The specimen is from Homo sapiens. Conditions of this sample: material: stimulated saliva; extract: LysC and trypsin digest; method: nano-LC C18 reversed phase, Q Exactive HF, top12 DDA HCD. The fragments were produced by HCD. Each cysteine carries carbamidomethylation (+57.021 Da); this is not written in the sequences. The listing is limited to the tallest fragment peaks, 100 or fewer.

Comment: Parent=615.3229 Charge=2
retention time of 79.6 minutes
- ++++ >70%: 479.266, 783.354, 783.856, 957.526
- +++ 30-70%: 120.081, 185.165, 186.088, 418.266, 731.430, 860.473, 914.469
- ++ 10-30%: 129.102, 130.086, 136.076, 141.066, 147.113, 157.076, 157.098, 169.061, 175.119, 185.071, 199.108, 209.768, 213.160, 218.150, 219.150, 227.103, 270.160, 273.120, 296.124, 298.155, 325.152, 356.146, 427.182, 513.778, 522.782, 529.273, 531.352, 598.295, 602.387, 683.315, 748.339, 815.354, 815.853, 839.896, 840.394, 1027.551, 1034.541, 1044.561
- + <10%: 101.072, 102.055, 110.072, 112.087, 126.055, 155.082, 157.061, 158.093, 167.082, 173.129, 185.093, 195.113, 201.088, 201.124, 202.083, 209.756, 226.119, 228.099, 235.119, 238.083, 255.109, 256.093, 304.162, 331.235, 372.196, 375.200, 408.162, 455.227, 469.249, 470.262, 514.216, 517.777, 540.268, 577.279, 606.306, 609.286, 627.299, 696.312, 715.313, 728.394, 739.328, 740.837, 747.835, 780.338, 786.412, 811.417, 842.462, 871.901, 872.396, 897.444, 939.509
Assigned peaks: 147.113: y1 +K, 218.150: y2 +A, 331.235: y3 +L, 418.266: y4 +S, 531.352: y5 +I, 602.387: y6 +A, 731.430: y7 +E, 860.473: y8 +E, 957.526: y9 +P, 479.266: y9++, 1044.561: y10 +S, 522.782: y10++, 186.088: b2 +AN, 273.120: b3 +S, 129.102: y1-H2O, 130.086: y1-NH3, 201.124: y2-NH3, 842.462: y8-H2O, 939.509: y9-H2O, 470.262: y9-H2O++, 513.778: y10-H2O++, 169.061: b2-NH3, 255.109: b3-H2O, 256.093: b3-NH3, 158.093: a2, 356.146: internal PEE, 427.182: internal PEEA, 540.268: internal PEEAI, 627.299: internal PEEAIS, 102.055: immonium E
Rank 1: ANSPEEAISLAK, probability 99%
Chemical formula: C52H88N14O20; Error: +1.1 ppm; Share of listed intensity explained: 41%; Bond coverage: 10 of 11; Protein's organism: Homo sapiens; Measured neutral mass: 1228.631 Da